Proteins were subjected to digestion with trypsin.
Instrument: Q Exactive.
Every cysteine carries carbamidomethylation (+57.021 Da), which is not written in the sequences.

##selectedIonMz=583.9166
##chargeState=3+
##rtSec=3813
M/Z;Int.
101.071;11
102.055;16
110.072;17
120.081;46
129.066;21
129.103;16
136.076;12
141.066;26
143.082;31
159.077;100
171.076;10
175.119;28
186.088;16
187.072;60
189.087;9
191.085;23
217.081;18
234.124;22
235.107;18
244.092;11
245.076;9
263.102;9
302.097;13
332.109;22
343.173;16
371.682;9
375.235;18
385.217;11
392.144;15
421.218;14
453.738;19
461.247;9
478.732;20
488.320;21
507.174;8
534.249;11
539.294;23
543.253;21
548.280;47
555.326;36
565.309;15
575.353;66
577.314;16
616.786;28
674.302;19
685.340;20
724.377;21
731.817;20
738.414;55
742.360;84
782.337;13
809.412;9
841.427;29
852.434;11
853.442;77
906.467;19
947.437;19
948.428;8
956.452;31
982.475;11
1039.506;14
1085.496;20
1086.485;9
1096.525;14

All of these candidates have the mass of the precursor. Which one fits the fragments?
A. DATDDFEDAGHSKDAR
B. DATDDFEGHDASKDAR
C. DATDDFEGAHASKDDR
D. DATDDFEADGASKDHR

DATDDFEDAGHSKDAR, option A. Matching b and y ions: 12 for A, 10 for B, 10 for C and 10 for D.

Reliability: confident, 99%
Peaks accounted for: 102.06 imm. E, 110.07 imm. H, 120.08 imm. F, 159.08 a2, 175.12 y1, 187.07 b2, 244.09 internal DAG, 332.11 internal TDD, 343.17 y3-H2O, 392.14 internal DFE, 421.22 y8²⁺, 478.73 y9²⁺, 507.17 internal DDFE, 534.25 y10-H2O²⁺, 543.25 y10²⁺, 616.79 y11²⁺, 674.30 y12²⁺, 731.82 y13²⁺, 782.34 y14²⁺, 841.43 y8, 956.45 y9, 1085.50 y10